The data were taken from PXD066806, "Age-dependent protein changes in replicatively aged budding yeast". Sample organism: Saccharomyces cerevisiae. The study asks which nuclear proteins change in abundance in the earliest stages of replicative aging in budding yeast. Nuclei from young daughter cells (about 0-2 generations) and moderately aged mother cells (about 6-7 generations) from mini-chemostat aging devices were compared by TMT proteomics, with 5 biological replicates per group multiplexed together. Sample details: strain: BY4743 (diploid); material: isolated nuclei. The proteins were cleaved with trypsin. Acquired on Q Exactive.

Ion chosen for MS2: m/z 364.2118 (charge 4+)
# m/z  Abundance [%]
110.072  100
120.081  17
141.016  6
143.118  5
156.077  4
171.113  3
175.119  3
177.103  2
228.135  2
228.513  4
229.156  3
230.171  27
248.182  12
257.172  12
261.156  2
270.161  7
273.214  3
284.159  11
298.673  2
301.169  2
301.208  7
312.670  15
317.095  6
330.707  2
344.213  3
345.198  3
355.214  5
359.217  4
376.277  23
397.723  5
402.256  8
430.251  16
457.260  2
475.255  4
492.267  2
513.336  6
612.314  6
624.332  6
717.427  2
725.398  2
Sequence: (+229.16)-AEHGIGFHK(+229.16)
Confidence: 99%
Next best: none in contention
Modifications: a TMT 6/10/11-plex tag on the N-terminus and a TMT 6/10/11-plex tag on K9
Formula: C61[13C]8H106N16[15N]2O16
Calculated mass: 1452.8243 Da
Share of listed intensity explained: 77%
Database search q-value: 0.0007
Species: Saccharomyces cerevisiae
Peptide ends: one end was not made by the enzyme
Order not shown by the fragments: none
Marked peaks: immonium H = 110.072, immonium F = 120.081, internal GI-CO = 143.118, internal GI = 171.113, internal GIG = 228.135, cleaved tag = 230.171, y2²⁺ = 257.172, a1 = 273.214, b3²⁺ = 284.159, b1 = 301.208, b4²⁺ = 312.670, y3²⁺ = 330.707, y4²⁺ = 359.217, y1 = 376.277, b6²⁺ = 397.723, a2 = 402.256, b2 = 430.251, y2 = 513.336, b4 = 624.332, y4 = 717.427